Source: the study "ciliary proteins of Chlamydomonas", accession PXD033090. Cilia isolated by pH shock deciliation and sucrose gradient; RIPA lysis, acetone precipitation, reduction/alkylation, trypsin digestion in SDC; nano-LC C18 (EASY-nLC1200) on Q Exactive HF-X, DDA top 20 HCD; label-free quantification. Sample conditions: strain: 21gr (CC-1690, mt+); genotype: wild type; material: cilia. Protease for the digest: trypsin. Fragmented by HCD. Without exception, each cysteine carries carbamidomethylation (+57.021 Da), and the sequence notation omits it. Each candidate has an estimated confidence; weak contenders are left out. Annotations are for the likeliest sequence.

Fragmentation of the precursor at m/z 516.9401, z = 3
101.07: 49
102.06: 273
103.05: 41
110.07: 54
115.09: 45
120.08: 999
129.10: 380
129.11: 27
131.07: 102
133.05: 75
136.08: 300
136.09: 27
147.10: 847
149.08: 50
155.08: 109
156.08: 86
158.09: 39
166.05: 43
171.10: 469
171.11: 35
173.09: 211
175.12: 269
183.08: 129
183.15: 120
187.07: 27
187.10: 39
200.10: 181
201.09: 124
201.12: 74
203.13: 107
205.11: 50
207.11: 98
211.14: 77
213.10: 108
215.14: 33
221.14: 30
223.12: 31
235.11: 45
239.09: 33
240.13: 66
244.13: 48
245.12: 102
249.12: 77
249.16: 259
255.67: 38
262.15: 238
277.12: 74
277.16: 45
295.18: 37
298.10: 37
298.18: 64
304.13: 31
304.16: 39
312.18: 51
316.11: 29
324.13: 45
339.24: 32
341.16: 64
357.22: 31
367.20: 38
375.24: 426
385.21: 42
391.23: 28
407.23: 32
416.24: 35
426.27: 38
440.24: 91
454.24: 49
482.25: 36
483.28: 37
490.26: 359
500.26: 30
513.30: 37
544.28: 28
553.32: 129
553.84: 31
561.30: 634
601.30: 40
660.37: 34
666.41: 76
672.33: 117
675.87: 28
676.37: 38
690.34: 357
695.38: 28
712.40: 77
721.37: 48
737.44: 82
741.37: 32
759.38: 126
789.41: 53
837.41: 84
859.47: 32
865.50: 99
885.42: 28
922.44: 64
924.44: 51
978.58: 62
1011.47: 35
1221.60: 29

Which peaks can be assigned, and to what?
175.12 = y1 | 262.15 = y2 | 375.24 = y3 | 490.26 = y4 | 561.30 = y5 | 690.34 = y6 | 837.41 = y7 | 924.44 = y8 | 1011.47 = y9 | 200.10 = b2 | 712.40 = b7 | 859.47 = b8 | 158.09 = y1-NH3 | 245.12 = y2-NH3 | 672.33 = y6-H2O | 183.08 = b2-NH3 | 298.10 = internal EAD-H2O | 298.18 = internal PLS | 316.11 = internal EAD | 339.24 = internal KPL | 385.21 = internal PLSS | 426.27 = internal KPLS | 101.07 = imm. Q | 102.06 = imm. E | 120.08 = imm. F | 129.11 = imm. R

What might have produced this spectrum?
AQKPLSSFEADISR
Probability correct: 0.99

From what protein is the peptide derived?
Dynein-1-beta heavy chain, flagellar inner arm I1 complex (DHC10, Q9MBF8), residues 1029 to 1042.